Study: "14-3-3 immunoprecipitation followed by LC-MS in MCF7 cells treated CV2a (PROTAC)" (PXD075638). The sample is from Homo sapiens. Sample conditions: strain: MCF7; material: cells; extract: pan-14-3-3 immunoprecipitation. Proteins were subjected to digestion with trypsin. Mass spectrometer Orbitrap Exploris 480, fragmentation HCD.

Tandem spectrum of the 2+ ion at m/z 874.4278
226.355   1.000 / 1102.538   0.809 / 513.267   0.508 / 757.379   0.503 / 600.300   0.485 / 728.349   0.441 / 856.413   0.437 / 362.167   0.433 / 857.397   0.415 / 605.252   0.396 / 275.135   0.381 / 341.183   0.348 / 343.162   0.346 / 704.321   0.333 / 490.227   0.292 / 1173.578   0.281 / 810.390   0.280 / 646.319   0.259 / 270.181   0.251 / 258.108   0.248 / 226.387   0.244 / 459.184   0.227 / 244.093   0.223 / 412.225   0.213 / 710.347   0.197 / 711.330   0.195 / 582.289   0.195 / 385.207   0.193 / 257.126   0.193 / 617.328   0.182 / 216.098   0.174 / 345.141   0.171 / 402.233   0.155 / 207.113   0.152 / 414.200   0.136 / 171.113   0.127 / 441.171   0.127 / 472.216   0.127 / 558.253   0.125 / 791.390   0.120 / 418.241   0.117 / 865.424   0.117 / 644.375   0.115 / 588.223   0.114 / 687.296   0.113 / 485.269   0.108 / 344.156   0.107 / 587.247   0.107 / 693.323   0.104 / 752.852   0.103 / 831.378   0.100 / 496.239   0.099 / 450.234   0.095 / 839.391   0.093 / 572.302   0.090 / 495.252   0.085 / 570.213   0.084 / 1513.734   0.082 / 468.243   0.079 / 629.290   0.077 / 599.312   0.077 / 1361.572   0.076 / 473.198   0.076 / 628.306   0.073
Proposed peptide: SFPDKAPVN[Deamidated]GTEQTQK (confidence 0.65)
Measured neutral mass: 1746.841 Da
Peak identities: 207.113: a2, 341.183: int PDK, 558.253: b5-NH3, 628.306: b6-H2O, 629.290: b6-NH3, 646.319: b6, 757.379: y14^2, 791.390: y7, 865.424: p-H2O^2, 1102.538: y10, 1173.578: y11